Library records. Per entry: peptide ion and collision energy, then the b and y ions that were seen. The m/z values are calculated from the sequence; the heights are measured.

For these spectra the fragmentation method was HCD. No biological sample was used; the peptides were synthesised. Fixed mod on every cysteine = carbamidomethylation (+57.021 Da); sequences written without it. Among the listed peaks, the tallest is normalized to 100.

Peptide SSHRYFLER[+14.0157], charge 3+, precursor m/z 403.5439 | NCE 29
175.0713 10 b2
189.1346 36 y1
234.6193 4 b4^2+
312.1302 1 b3
316.1510 5 b5^2+
318.1772 22 y2
389.6852 4 b6^2+
431.2613 34 y3
449.2507 42 y6^2+
468.2314 5 b4
517.7802 100 y7^2+
561.2961 46 y8^2+
578.3297 18 y4
631.2947 1 b5
741.3930 17 y5
778.3631 3 b6

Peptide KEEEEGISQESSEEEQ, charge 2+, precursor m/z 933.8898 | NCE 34
147.0764 42 y1
258.1448 17 b2
276.1190 14 y2
387.1874 13 b3
405.1616 8 y3
515.7380 1 b9^2+
516.2300 21 b4
534.2042 3 y4
580.2593 8 b10^2+
623.7753 3 b11^2+
645.2726 38 b5
702.2941 28 b6
708.2682 1 y6
815.3781 100 b7
902.4102 30 b8
1030.4688 28 b9
1159.5114 28 b10
1246.5433 15 b11
1333.5754 7 b12
1462.6180 11 b13
1591.6605 10 b14
1720.7031 3 b15

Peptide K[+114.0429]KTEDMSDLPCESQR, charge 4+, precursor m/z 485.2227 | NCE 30
175.1190 13 y1
303.1775 5 y2
340.1451 2 y5^2+
358.6823 6 b5^2+
371.2401 6 b2
388.6714 100 y6^2+
390.2096 37 y3
424.2025 8 b6^2+
445.2134 3 y7^2+
467.7186 6 b7^2+
472.2878 2 b3
519.2521 61 y4
525.2321 69 b8^2+
581.7740 14 b9^2+
601.3304 6 b4
630.3005 3 b10^2+
679.2828 73 y5
716.3574 14 b5
776.3356 59 y6
847.3978 6 b6
934.4299 2 b7
1049.4568 30 b8
1162.5409 4 b9

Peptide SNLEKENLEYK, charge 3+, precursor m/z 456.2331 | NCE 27
147.1128 14 y1
202.0822 54 b2
276.6550 4 y4^2+
310.1761 45 y2
315.1663 5 b3
333.6765 12 y5^2+
439.2187 22 y3
444.2089 2 b4
462.2453 43 y7^2+
464.7404 1 b8^2+
526.7666 35 y8^2+
552.3028 13 y4
572.3038 2 b5
583.3086 100 y9^2+
610.7933 2 b10^2+
640.3301 20 y10^2+
666.3457 10 y5
701.3464 7 b6
795.3883 15 y6
815.3893 2 b7
923.4833 11 y7
1052.5259 3 y8